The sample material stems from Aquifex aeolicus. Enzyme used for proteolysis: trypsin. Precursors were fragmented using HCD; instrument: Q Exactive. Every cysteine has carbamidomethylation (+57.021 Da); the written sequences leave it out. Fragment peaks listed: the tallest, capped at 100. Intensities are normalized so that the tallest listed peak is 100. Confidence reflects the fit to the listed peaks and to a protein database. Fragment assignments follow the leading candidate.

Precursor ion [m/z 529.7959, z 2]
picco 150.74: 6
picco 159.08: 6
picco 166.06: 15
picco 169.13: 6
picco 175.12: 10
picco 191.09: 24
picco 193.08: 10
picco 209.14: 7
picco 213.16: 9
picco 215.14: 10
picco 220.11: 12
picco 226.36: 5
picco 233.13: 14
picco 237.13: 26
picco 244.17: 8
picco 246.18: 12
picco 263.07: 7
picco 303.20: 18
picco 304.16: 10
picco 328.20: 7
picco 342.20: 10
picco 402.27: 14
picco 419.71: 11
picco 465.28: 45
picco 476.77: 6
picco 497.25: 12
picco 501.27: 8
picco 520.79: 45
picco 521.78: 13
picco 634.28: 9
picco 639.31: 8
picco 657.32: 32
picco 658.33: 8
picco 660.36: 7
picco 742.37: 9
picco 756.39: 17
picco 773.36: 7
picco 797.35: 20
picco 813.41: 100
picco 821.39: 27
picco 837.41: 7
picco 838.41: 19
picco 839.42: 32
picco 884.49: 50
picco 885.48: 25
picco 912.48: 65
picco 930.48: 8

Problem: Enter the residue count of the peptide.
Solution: A total of 9 residues.

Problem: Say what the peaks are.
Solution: b7 = 813.41 | b8 = 912.48 | a8 = 884.49 | precursor-H2O++ = 520.79 | y8++ = 465.28 | b5 = 657.32 | y3 = 303.20 | b6 = 756.39 | y4 = 402.27 | y2 = 246.18 | a2 = 215.14 | b5-H2O = 639.31 | y6 = 660.36

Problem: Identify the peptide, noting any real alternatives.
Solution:
1. ELREEVGVK (99%)

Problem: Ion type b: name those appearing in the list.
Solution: b5, b6, b7 and b8.